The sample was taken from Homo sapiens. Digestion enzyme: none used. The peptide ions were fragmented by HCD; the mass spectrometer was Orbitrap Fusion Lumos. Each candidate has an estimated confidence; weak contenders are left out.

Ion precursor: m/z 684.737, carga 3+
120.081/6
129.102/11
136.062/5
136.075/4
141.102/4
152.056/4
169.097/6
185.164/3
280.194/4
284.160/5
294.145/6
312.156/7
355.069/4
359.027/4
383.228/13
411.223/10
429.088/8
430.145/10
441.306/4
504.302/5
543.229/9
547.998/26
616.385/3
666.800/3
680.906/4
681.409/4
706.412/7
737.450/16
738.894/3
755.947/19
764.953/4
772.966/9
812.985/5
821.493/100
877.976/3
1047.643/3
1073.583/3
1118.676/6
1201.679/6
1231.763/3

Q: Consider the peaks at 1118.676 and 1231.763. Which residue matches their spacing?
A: Delta = 113.087; match: leucine or isoleucine (L/I) (residue mass 113.084).

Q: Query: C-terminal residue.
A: Leucine or isoleucine, i.e. L/I.

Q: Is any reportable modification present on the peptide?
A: Yes, modified as follows: cyclisation to pyroglutamate on the N-terminus.

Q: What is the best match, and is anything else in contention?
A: [Gln->pyro-Glu]-QSIVPALEIANAHRKPLVI, probability 0.99

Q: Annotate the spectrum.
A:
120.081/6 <unassigned>
129.102/11 <unassigned>
136.062/5 <unassigned>
136.075/4 <unassigned>
141.102/4 <internal PA-CO>
152.056/4 <unassigned>
169.097/6 <internal PA>
185.164/3 <unassigned>
280.194/4 <unassigned>
284.160/5 <a3>
294.145/6 <b3-H2O>
312.156/7 <b3>
355.069/4 <unassigned>
359.027/4 <unassigned>
383.228/13 <a4>
411.223/10 <b4>
429.088/8 <unassigned>
430.145/10 <unassigned>
441.306/4 <y4>
504.302/5 <unassigned>
543.229/9 <unassigned>
547.998/26 <unassigned>
616.385/3 <y11++>
666.800/3 <unassigned>
680.906/4 <y12++>
681.409/4 <y12++ isotope>
706.412/7 <unassigned>
737.450/16 <y13++>
738.894/3 <unassigned>
755.947/19 <unassigned>
764.953/4 <unassigned>
772.966/9 <y14++>
812.985/5 <y15-NH3++>
821.493/100 <y15++>
877.976/3 <unassigned>
1047.643/3 <y9>
1073.583/3 <unassigned>
1118.676/6 <y10>
1201.679/6 <unassigned>
1231.763/3 <y11>

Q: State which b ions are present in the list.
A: b3 and b4.

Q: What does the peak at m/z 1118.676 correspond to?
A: Identity of m/z 1118.676: y10 - the last 10 residues (ANAHRKPLVI), charge 1+.